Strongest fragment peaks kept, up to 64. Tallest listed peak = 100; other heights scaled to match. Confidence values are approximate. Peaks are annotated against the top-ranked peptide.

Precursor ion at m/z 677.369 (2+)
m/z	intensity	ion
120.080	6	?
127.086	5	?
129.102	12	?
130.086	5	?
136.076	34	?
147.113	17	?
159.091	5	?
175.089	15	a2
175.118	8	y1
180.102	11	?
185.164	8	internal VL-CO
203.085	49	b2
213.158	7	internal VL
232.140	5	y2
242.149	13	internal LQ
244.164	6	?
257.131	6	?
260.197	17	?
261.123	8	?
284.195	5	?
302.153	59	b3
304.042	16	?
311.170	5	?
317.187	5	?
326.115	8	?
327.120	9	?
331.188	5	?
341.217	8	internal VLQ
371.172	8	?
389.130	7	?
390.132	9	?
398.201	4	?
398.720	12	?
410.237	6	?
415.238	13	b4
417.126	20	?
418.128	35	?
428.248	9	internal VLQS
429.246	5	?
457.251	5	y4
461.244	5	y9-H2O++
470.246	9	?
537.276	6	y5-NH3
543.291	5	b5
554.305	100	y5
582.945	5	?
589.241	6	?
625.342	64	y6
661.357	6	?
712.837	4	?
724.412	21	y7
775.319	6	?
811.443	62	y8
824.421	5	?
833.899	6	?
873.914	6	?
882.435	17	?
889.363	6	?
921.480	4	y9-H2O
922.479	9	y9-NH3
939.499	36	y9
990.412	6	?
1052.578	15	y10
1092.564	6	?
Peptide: AMVLQSVAPPQGR, probability 0.99
Modifications: none; Chemical formula: C58H100N18O17S; Cleavages seen: 10 of 12; From protein: RRM domain-containing protein (PSYICH_LOCUS3163, A0A9P0G9Z4); Residues: 578-590; Precursor neutral mass: 1352.723 Da; Residues whose order the peaks leave open: A1-M2, P10-Q11

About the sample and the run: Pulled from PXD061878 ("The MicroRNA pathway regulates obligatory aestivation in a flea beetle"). Source species: Psylliodes chrysocephalus. Proteins were digested with trypsin. Fragmentation by HCD; spectra measured on Q Exactive.